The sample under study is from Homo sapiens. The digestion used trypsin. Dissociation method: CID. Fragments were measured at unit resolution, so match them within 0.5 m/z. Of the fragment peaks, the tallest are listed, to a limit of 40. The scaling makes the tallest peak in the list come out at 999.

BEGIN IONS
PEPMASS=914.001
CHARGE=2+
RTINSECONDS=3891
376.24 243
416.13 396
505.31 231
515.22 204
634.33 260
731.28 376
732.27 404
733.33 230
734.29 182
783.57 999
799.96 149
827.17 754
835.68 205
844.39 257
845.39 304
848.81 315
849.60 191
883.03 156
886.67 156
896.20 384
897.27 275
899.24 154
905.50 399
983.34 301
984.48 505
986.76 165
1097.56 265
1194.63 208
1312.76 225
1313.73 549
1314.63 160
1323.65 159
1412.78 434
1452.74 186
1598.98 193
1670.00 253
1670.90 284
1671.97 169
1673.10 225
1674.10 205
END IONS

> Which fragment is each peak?
y1 +K(+229.16) (376.24) | y2 +E (505.31) | y3 +E (634.33) | y4 +V (733.33) | y6 +SY (983.34) | y9 +SEL (1312.76) | b1 +(+229.16)-W (416.13) | b2 +V (515.22) | b4 +SE (731.28) | b5 +L (844.39)

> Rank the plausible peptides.
(+229.16)-WVSELSYVEEK(+229.16) [0.99]

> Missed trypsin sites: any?
No.

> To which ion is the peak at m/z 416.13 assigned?
It is b1 at m/z 416.13: the first residue (W), charge 1+.

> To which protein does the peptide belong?
Pericentriolar material 1 protein (PCM1, Q15154), residues 986 to 996.

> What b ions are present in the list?
b1, b2, b4 and b5.